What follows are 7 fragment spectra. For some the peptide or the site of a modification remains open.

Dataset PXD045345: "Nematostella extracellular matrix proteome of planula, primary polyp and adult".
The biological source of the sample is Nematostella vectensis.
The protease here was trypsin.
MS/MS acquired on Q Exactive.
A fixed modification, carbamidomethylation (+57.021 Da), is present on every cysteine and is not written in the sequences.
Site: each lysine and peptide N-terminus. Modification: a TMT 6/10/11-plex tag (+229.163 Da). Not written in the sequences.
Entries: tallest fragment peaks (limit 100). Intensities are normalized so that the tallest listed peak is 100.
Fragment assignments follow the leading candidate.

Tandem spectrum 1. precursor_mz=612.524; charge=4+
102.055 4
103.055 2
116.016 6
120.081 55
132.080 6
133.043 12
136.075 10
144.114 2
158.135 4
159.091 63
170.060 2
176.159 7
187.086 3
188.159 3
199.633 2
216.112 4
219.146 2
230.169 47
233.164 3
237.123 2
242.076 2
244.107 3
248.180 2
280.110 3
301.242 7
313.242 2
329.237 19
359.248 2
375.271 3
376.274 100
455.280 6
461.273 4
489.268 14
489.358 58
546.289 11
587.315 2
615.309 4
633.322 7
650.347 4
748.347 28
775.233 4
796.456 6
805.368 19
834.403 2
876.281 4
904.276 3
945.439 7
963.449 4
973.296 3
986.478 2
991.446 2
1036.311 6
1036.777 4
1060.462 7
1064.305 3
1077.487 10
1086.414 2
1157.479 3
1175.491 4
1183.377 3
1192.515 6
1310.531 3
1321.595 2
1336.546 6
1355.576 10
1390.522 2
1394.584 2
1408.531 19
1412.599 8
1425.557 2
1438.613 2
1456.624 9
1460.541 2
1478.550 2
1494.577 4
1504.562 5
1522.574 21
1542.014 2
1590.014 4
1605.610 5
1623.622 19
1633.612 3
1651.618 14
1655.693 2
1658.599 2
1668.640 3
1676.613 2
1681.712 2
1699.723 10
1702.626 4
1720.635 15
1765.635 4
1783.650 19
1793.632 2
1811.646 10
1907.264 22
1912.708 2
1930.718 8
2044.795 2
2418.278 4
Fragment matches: 376.274 -> y1, 159.091 -> immonium W, 489.358 -> y2, 120.081 -> immonium F, 230.169 -> cleaved tag, 748.347 -> b5, 1522.574 -> b11, 805.368 -> b6, 329.237 -> b1, 1623.622 -> a12, 1408.531 -> b10, 1783.650 -> a13, 489.268 -> b2, 1651.618 -> b12, 133.043 -> immonium C(cam), 546.289 -> b3, 1811.646 -> b13, 136.075 -> immonium Y, 1355.576 -> y8, 1699.723 -> y11, 1456.624 -> y9, 301.242 -> a1, 633.322 -> b4, 796.456 -> y4, 1192.515 -> y7, 1504.562 -> b11-H2O, 963.449 -> a7, 102.055 -> immonium E, 615.309 -> b4-H2O, 216.112 -> internal-GW-CO, 1175.491 -> y7-NH3, 1494.577 -> a11, 461.273 -> a2, 1633.612 -> b12-H2O, 244.107 -> internal-GW, 1390.522 -> b10-H2O, 1438.613 -> y9-H2O, 359.248 -> y1-NH3, 1793.632 -> b13-H2O, 991.446 -> b7, 1681.712 -> y11-H2O
Best candidate: VCGSDGWTYDNECFLK + a calcium ion in place of two protons (+37.947 Da) (site open)
Estimated probability: 90%
Protein: Kazal-like domain-containing protein (NEMVEDRAFT_v1g113718, A7SCV7); Position in protein: 271-286; Organism: Nematostella vectensis; Neutral mass: 2446.067 Da

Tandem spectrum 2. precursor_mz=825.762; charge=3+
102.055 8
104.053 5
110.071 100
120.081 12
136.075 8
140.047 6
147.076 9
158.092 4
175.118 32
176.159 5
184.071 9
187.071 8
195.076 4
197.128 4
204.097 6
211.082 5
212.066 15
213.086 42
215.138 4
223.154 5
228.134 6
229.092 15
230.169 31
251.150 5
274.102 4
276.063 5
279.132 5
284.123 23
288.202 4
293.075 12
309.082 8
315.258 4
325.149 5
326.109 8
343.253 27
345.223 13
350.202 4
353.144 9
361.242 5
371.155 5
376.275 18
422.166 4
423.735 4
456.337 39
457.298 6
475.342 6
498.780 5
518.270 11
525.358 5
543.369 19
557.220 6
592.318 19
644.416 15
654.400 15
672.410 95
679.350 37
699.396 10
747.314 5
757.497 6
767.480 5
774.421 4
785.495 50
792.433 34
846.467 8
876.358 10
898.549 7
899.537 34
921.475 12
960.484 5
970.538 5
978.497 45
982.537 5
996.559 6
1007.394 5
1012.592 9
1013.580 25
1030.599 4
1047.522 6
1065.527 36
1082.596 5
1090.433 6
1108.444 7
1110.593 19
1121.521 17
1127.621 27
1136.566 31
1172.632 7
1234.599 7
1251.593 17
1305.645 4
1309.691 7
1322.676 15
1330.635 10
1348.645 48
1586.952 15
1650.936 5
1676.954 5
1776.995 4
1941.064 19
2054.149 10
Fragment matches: 672.410 -> b4, 785.495 -> b5, 1348.645 -> y13, 978.497 -> y9, 213.086 -> internal-PD, 456.337 -> b2, 679.350 -> y6, 1065.527 -> y10, 899.537 -> b6, 792.433 -> y7, 175.118 -> y1, 230.169 -> cleaved tag, 1136.566 -> y11, 343.253 -> b1, 1127.621 -> b8, 1013.580 -> b7, 284.123 -> internal-PDA, 543.369 -> b3, 1110.593 -> b8-NH3, 592.318 -> y5, 1251.593 -> y12, 654.400 -> b4-H2O, 229.092 -> internal-NN, 644.416 -> a4, 1322.676 -> b10-NH3, 345.223 -> y3, 921.475 -> y8, 518.270 -> y4-NH3, 1330.635 -> y13-H2O, 102.055 -> immonium E, 187.071 -> internal-DA, 557.220 -> internal-PDASGE, 757.497 -> a5, 1047.522 -> y10-H2O, 996.559 -> b7-NH3, 228.134 -> internal-IN, 960.484 -> y9-H2O, 525.358 -> b3-H2O, 371.155 -> internal-PDAS, 767.480 -> b5-H2O, 288.202 -> y2, 315.258 -> a1, 274.102 -> internal-DAS, 158.092 -> y1-NH3, 774.421 -> y7-H2O
Best candidate: LISEINNNPDASGELSGW(kyn)GLR
Estimated probability: 90%
Mods: oxidation to kynurenine on W18; Chemical formula: C103[13C]4H172N29[15N]O37; Neutral mass: 2474.264 Da

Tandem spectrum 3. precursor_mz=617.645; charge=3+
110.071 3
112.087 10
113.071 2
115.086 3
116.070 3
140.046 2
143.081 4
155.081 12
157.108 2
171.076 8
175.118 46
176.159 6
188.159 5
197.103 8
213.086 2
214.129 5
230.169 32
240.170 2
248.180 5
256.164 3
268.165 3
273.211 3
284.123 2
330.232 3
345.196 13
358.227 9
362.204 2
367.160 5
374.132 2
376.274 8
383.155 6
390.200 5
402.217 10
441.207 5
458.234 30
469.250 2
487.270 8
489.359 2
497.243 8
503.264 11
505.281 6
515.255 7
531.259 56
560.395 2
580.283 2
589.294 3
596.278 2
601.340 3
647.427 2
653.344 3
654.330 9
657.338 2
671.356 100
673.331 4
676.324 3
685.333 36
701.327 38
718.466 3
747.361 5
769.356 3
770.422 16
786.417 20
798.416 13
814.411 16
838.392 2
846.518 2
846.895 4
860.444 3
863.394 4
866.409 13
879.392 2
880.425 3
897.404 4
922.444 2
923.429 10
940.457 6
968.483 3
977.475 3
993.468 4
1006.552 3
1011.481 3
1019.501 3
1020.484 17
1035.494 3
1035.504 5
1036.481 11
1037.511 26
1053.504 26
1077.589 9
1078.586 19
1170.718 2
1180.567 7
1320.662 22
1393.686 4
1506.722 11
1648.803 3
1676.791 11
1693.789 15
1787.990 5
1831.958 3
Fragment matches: 671.356 -> y6, 531.259 -> b3, 175.118 -> y1, 701.327 -> b5, 230.169 -> cleaved tag, 458.234 -> y4, 1037.511 -> y10, 1320.662 -> y13, 786.417 -> a6, 1020.484 -> y10-NH3, 814.411 -> b6, 866.409 -> y8-NH3, 345.196 -> b1, 155.081 -> internal-PG, 503.264 -> a3, 1676.791 -> b15, 1506.722 -> y15, 923.429 -> y9-NH3, 112.087 -> immonium R-NH3, 402.217 -> b2, 654.330 -> y6-NH3, 171.076 -> internal-P(ox)G, 1180.567 -> b10, 940.457 -> y9, 441.207 -> y4-NH3, 367.160 -> internal-PGPD, 214.129 -> internal-GR, 143.081 -> internal-P(ox)G-CO, 1393.686 -> b12, 673.331 -> a5, 653.344 -> y6-H2O, 1019.501 -> y10-H2O, 1648.803 -> a15, 769.356 -> y7-NH3, 268.165 -> internal-GIP, 968.483 -> b8, 157.108 -> y1-H2O, 580.283 -> internal-PGPDGR, 213.086 -> internal-PD, 922.444 -> y9-H2O, 284.123 -> internal-PGE
Best candidate: DGEP(ox)GIPGPDGRPGER
Estimated probability: 40%
Next best: DGEPGIP(ox)GPDGRPGER (confidence 30%); something else (confidence 30%)
The fragments leave the site open.
Neutral mass: 1849.913 Da

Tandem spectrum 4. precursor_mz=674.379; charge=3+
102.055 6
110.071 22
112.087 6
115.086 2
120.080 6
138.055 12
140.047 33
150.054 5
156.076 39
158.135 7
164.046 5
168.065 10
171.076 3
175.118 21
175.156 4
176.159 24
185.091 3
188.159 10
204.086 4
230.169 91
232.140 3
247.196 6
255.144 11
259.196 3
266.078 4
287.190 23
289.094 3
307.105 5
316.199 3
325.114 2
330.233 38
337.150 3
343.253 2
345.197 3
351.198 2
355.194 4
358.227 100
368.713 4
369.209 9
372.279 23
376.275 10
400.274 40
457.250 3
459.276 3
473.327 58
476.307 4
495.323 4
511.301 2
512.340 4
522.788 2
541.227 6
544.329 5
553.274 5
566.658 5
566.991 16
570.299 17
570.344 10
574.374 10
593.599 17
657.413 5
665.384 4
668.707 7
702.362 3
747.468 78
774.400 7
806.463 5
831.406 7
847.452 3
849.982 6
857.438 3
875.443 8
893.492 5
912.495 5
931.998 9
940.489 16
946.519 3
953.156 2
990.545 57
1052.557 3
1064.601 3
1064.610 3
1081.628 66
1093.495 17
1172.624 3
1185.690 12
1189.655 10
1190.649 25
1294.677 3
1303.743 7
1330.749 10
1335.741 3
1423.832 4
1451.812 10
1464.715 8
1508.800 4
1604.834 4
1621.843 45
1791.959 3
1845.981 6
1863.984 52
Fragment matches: 230.169 -> cleaved tag, 1081.628 -> y9, 1621.843 -> y15, 400.274 -> b2, 372.279 -> a2, 287.190 -> b1, 175.118 -> y1, 570.299 -> y6, 940.489 -> b8, 1451.812 -> b11, 570.344 -> b4, 668.707 -> p-NH3³⁺, 102.055 -> immonium E, 541.227 -> internal-P(ox)GPSGE, 112.087 -> immonium R-NH3, 912.495 -> a8, 553.274 -> y6-NH3, 1423.832 -> a11, 1604.834 -> y15-NH3, 1508.800 -> y14, 512.340 -> internal-PGK, 259.196 -> a1, 1064.601 -> y9-NH3, 457.250 -> y5, 232.140 -> y2
Best candidate: GLP(ox)GPSGEPGKP(ox)GPAGR
Estimated probability: 90%
Mods: oxidation on P3 and oxidation on P12; Chemical formula: C82[13C]8H147N23[15N]2O27; Protein: Collagen IV NC1 domain-containing protein (V9GW22); Position in protein: 545-561; Organism: Nematostella vectensis; Neutral mass: 2020.115 Da

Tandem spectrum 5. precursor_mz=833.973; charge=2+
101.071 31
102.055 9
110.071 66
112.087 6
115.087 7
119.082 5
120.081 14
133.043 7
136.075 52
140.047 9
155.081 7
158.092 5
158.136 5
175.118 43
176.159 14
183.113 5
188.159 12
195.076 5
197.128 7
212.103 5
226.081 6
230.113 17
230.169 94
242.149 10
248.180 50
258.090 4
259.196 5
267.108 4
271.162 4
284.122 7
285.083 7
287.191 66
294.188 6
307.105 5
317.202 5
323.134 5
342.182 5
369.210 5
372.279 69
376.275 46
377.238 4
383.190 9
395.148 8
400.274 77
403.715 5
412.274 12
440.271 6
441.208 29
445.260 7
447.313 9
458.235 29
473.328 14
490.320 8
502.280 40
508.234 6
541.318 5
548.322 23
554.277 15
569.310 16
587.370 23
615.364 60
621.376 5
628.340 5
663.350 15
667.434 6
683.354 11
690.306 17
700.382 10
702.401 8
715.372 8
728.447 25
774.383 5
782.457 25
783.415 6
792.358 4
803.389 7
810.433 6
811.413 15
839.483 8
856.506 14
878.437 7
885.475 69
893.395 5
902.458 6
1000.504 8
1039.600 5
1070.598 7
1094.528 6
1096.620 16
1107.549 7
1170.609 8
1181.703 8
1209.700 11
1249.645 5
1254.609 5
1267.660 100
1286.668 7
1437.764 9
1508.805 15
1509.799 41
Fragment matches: 1267.660 -> y13, 230.169 -> cleaved tag, 400.274 -> b2, 885.475 -> y9, 372.279 -> a2, 287.191 -> b1, 175.118 -> y1, 458.235 -> y4, 441.208 -> y4-NH3, 782.457 -> b6, 1096.620 -> b10, 1209.700 -> b11, 383.190 -> internal-PGLN(deam), 102.055 -> immonium E, 715.372 -> y7, 1000.504 -> y10, 839.483 -> b7, 1181.703 -> a11, 1170.609 -> y12, 284.122 -> internal-PGE, 112.087 -> immonium R-NH3, 667.434 -> b5, 259.196 -> a1, 158.092 -> y1-NH3, 1249.645 -> y13-H2O, 628.340 -> y6, 1039.600 -> b9
Best candidate: GIPGLN(deam)GLSGIPGER
Estimated probability: 99%
Mods: deamidation on N6; Chemical formula: C70[13C]4H124N19[15N]O23; Protein: Collagen IV NC1 domain-containing protein (V9GW22); Position in protein: 1235-1249; Organism: Nematostella vectensis; Neutral mass: 1665.931 Da

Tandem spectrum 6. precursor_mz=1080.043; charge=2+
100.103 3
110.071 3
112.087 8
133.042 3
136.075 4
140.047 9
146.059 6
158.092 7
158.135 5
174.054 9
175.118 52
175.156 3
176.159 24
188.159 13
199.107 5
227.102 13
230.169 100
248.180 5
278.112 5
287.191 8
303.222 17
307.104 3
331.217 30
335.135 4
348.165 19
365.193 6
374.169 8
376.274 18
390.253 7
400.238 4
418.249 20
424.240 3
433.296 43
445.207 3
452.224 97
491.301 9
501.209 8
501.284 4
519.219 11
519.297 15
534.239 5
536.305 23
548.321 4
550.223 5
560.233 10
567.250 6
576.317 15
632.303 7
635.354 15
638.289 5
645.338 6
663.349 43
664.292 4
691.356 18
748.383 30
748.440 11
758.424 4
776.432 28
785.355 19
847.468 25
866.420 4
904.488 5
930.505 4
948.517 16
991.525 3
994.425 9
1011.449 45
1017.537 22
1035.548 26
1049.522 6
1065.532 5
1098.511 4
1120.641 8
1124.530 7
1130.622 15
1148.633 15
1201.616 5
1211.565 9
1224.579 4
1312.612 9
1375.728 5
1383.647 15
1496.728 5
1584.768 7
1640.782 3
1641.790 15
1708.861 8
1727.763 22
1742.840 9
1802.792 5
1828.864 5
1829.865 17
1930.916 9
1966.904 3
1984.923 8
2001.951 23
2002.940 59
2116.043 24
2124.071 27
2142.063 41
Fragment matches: 230.169 -> cleaved tag, 452.224 -> y3, 175.118 -> y1, 1011.449 -> y8, 663.349 -> b5, 331.217 -> b1, 776.432 -> b6, 1035.548 -> b9, 847.468 -> b7, 1017.537 -> b9-H2O, 418.249 -> b2, 348.165 -> y2-NH3, 785.355 -> y6, 303.222 -> a1, 948.517 -> b8, 1148.633 -> b10, 635.354 -> a5, 1130.622 -> b10-H2O, 1383.647 -> y12, 576.317 -> b4, 519.297 -> b3, 227.102 -> internal-PE, 748.440 -> a6, 560.233 -> internal-PEFAD, 491.301 -> a3, 1211.565 -> y10, 994.425 -> y8-NH3, 1312.612 -> y11, 374.169 -> internal-PEF, 1120.641 -> a10, 112.087 -> immonium R-NH3, 158.092 -> y1-NH3, 390.253 -> a2, 1124.530 -> y9, 567.250 -> y4, 645.338 -> b5-H2O, 365.193 -> y2, 1496.728 -> y13, 278.112 -> internal-SW(kyn), 550.223 -> y4-NH3, 1828.864 -> y17, 199.107 -> internal-PE-CO, 638.289 -> y5, 930.505 -> b8-H2O, 758.424 -> b6-H2O, 400.238 -> b2-H2O, 501.284 -> b3-H2O, 548.321 -> a4, 445.207 -> internal-PEFA, 1640.782 -> y15
Best candidate: TSTGSIATSIPEFADSW(kyn)R
Estimated probability: 90%
Mods: oxidation to kynurenine on W17; Chemical formula: C91[13C]4H148N23[15N]O33; Protein: Uncharacterized protein (NEMVEDRAFT_v1g203270, A7RWN6); Position in protein: 1484-1501; Organism: Nematostella vectensis; Neutral mass: 2158.071 Da

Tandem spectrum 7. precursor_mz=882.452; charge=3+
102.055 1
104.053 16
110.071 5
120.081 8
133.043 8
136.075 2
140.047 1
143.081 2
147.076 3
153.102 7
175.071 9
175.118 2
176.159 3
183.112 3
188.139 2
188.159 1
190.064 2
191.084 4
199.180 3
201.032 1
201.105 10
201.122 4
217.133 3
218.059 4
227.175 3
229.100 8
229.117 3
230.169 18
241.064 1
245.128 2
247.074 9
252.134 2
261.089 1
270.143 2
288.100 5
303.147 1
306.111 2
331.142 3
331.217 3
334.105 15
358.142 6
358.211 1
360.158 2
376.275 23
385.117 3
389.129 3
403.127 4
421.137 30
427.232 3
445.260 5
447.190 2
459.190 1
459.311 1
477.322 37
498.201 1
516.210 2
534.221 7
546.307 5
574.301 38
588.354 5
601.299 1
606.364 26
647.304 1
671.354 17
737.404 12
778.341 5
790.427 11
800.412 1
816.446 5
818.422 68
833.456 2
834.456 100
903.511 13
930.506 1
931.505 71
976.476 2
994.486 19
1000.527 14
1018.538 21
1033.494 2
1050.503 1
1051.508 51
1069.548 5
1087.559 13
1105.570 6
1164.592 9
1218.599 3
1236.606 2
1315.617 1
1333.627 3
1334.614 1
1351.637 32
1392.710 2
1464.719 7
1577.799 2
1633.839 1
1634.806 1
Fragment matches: 834.456 -> y5, 931.505 -> b6, 818.422 -> b5, 1051.508 -> y7, 574.301 -> b3, 477.322 -> y2, 606.364 -> y3, 376.275 -> y1, 1018.538 -> b7, 994.486 -> y6, 230.169 -> cleaved tag, 671.354 -> b4, 104.053 -> immonium M, 1000.527 -> b7-H2O, 1087.559 -> b8-H2O, 903.511 -> a6, 737.404 -> y4, 790.427 -> a5, 201.105 -> internal-PM-CO, 1164.592 -> y8, 175.071 -> internal-SS, 229.100 -> internal-PM, 133.043 -> immonium C(cam), 120.081 -> immonium F, 1105.570 -> b8, 358.142 -> internal-PME, 816.446 -> y5-H2O, 546.307 -> a3, 588.354 -> y3-H2O, 445.260 -> b2, 201.122 -> internal-IS, 218.059 -> internal-GC, 229.117 -> internal-DL, 331.142 -> internal-IGC, 389.129 -> internal-CPM, 217.133 -> internal-PF-CO, 331.217 -> b1, 183.112 -> internal-IS-H2O, 199.180 -> internal-LI-CO, 227.175 -> internal-LI, 147.076 -> internal-SS-CO, 976.476 -> y6-H2O, 245.128 -> internal-PF, 1033.494 -> y7-H2O, 1392.710 -> y10, 190.064 -> internal-GC-CO, 102.055 -> immonium E, 459.190 -> internal-PMET, 261.089 -> internal-ME, 459.311 -> y2-H2O, 358.211 -> internal-PFI, 800.412 -> b5-H2O
Best candidate: TNEPFISSM(ox)DLIGCPMETK as its M+1 isotope
Estimated probability: 90%
Mods: oxidation on M9; Chemical formula: C108[13C]8H188N24[15N]2O37S3; Protein: Proteasome subunit beta (NEMVEDRAFT_v1g99390, A7S085); Position in protein: 116-134; Organism: Nematostella vectensis; Neutral mass: 2644.334 Da (M+1 peak)